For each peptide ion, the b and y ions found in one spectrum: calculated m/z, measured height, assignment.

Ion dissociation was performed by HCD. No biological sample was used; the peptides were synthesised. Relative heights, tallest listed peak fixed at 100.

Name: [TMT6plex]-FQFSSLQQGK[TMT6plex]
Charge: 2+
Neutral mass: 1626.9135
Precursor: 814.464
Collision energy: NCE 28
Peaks
moz:376.276, h:30, ann:y1
moz:377.239, h:82, ann:b1
moz:433.297, h:73, ann:y2
moz:505.297, h:100, ann:b2
moz:561.356, h:60, ann:y3
moz:652.366, h:58, ann:b3
moz:689.414, h:51, ann:y4
moz:739.398, h:55, ann:b4
moz:802.498, h:36, ann:y5
moz:826.430, h:39, ann:b5
moz:889.530, h:61, ann:y6
moz:939.514, h:48, ann:b6
moz:976.562, h:69, ann:y7
moz:1067.572, h:45, ann:b7
moz:1123.631, h:59, ann:y8
moz:1195.631, h:28, ann:b8
moz:1251.689, h:74, ann:y9
moz:1252.652, h:29, ann:b9

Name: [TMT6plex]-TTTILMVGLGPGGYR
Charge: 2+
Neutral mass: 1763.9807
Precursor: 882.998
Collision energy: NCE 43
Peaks
moz:175.119, h:89, ann:y1
moz:331.218, h:62, ann:b1
moz:395.204, h:7, ann:y3
moz:432.266, h:60, ann:b2
moz:533.313, h:100, ann:b3
moz:549.278, h:20, ann:y5
moz:606.299, h:18, ann:y6
moz:646.397, h:82, ann:b4
moz:719.383, h:6, ann:y7
moz:759.481, h:73, ann:b5
moz:776.405, h:13, ann:y8
moz:875.473, h:15, ann:y9
moz:890.522, h:22, ann:b6
moz:1006.514, h:11, ann:y10
moz:1046.612, h:7, ann:b8
moz:1119.598, h:15, ann:y11
moz:1333.730, h:6, ann:y13

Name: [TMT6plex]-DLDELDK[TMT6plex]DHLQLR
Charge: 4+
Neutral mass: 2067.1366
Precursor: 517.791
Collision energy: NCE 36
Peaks
moz:175.119, h:23, ann:y1
moz:288.203, h:9, ann:y2
moz:333.706, h:18, ann:y5 2+
moz:345.197, h:14, ann:b1
moz:380.235, h:20, ann:y7 3+
moz:391.219, h:1, ann:y6 2+
moz:416.262, h:44, ann:y3
moz:418.577, h:7, ann:y8 3+
moz:456.272, h:11, ann:y9 3+
moz:458.281, h:15, ann:b2
moz:499.286, h:12, ann:y10 3+
moz:513.940, h:12, ann:b9 3+
moz:529.346, h:55, ann:y4
moz:569.848, h:21, ann:y7 2+
moz:573.308, h:61, ann:b3
moz:575.323, h:2, ann:y12 3+
moz:594.321, h:3, ann:b11 3+
moz:627.362, h:30, ann:y8 2+
moz:632.016, h:6, ann:b12 3+
moz:644.363, h:11, ann:b7 2+
moz:666.405, h:22, ann:y5
moz:683.904, h:12, ann:y9 2+
moz:701.877, h:100, ann:b8 2+
moz:702.351, h:86, ann:b4
moz:748.425, h:2, ann:y10 2+
moz:770.406, h:9, ann:b9 2+
moz:781.432, h:6, ann:y6
moz:805.939, h:5, ann:y11 2+
moz:815.435, h:5, ann:b5
moz:862.481, h:2, ann:y12 2+
moz:930.462, h:14, ann:b6

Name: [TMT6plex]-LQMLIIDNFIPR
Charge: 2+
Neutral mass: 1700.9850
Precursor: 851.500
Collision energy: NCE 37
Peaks
moz:175.119, h:9, ann:y1
moz:272.172, h:33, ann:y2
moz:343.254, h:40, ann:b1
moz:385.256, h:5, ann:y3
moz:471.313, h:42, ann:b2
moz:532.324, h:6, ann:y4
moz:602.353, h:34, ann:b3
moz:646.367, h:100, ann:y5
moz:715.437, h:49, ann:b4
moz:761.394, h:8, ann:y6
moz:828.521, h:45, ann:b5
moz:874.478, h:13, ann:y7
moz:941.606, h:12, ann:b6
moz:987.562, h:17, ann:y8
moz:1056.632, h:34, ann:b7
moz:1100.646, h:15, ann:y9
moz:1170.675, h:18, ann:b8
moz:1231.687, h:19, ann:y10
moz:1317.744, h:11, ann:b9
moz:1359.745, h:23, ann:y11
moz:1430.828, h:4, ann:b10

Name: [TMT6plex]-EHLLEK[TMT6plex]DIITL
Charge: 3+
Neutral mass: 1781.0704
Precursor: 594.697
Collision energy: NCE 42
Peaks
moz:132.102, h:7, ann:y1
moz:233.150, h:16, ann:y2
moz:248.639, h:21, ann:b2 2+
moz:305.182, h:23, ann:b3 2+
moz:359.213, h:23, ann:b1
moz:361.724, h:7, ann:b4 2+
moz:426.245, h:6, ann:b5 2+
moz:496.272, h:97, ann:b2
moz:604.874, h:5, ann:b6 2+
moz:609.356, h:26, ann:b3
moz:662.387, h:100, ann:b7 2+
moz:718.929, h:9, ann:b8 2+
moz:722.440, h:4, ann:b4
moz:775.471, h:1, ann:b9 2+
moz:851.482, h:3, ann:b5

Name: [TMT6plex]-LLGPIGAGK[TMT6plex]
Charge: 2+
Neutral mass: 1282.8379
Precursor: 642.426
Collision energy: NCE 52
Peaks
moz:343.254, h:100, ann:b1
moz:376.276, h:14, ann:y1
moz:433.297, h:22, ann:y2
moz:456.338, h:26, ann:b2
moz:504.334, h:10, ann:y3
moz:513.360, h:27, ann:b3
moz:561.356, h:26, ann:y4
moz:610.413, h:2, ann:b4
moz:674.440, h:4, ann:y5
moz:723.497, h:3, ann:b5
moz:771.493, h:6, ann:y6
moz:780.518, h:2, ann:b6
moz:828.514, h:5, ann:y7

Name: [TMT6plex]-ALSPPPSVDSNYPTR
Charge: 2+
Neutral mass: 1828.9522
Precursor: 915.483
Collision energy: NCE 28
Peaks
moz:175.119, h:3, ann:y1
moz:301.207, h:27, ann:b1
moz:373.219, h:6, ann:y3
moz:414.291, h:40, ann:b2
moz:501.323, h:100, ann:b3
moz:536.283, h:3, ann:y4
moz:598.376, h:3, ann:b4
moz:616.799, h:6, ann:y11 2+
moz:665.325, h:22, ann:y12 2+
moz:708.841, h:2, ann:y13 2+
moz:737.358, h:36, ann:y6
moz:978.582, h:4, ann:b8
moz:1093.609, h:16, ann:b9
moz:1135.538, h:4, ann:y10
moz:1232.591, h:13, ann:y11
moz:1294.684, h:2, ann:b11
moz:1329.643, h:64, ann:y12
moz:1416.675, h:22, ann:y13
moz:1457.747, h:4, ann:b12
moz:1529.759, h:8, ann:y14

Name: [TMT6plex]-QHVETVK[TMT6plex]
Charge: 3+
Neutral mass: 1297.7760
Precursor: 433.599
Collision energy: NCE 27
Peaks
moz:238.176, h:5, ann:y2 2+
moz:248.147, h:35, ann:b2 2+
moz:297.682, h:43, ann:b3 2+
moz:358.229, h:10, ann:b1
moz:362.203, h:74, ann:b4 2+
moz:376.276, h:65, ann:y1
moz:412.727, h:18, ann:b5 2+
moz:475.344, h:32, ann:y2
moz:495.288, h:100, ann:b2
moz:576.392, h:66, ann:y3
moz:594.356, h:6, ann:b3
moz:705.434, h:56, ann:y4
moz:723.399, h:5, ann:b4

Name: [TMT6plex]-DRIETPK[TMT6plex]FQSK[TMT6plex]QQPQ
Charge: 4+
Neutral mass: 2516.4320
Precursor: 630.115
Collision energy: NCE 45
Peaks
moz:147.076, h:73, ann:y1
moz:244.129, h:100, ann:y2
moz:251.153, h:22, ann:b2 2+
moz:307.695, h:2, ann:b3 2+
moz:345.197, h:20, ann:b1
moz:372.216, h:19, ann:b4 2+
moz:422.740, h:4, ann:b5 2+
moz:433.599, h:2, ann:b7 3+
moz:482.622, h:2, ann:b8 3+
moz:501.298, h:9, ann:b2
moz:525.308, h:2, ann:b9 3+
moz:526.312, h:2, ann:y9 3+
moz:614.382, h:3, ann:b3
moz:649.895, h:3, ann:b7 2+
moz:673.405, h:8, ann:b11 3+
moz:716.091, h:4, ann:b12 3+
moz:723.429, h:3, ann:b8 2+
moz:743.425, h:8, ann:b4
moz:787.459, h:5, ann:b9 2+
moz:830.975, h:4, ann:b10 2+
moz:844.473, h:3, ann:b5
moz:941.525, h:3, ann:b6
moz:944.536, h:2, ann:y6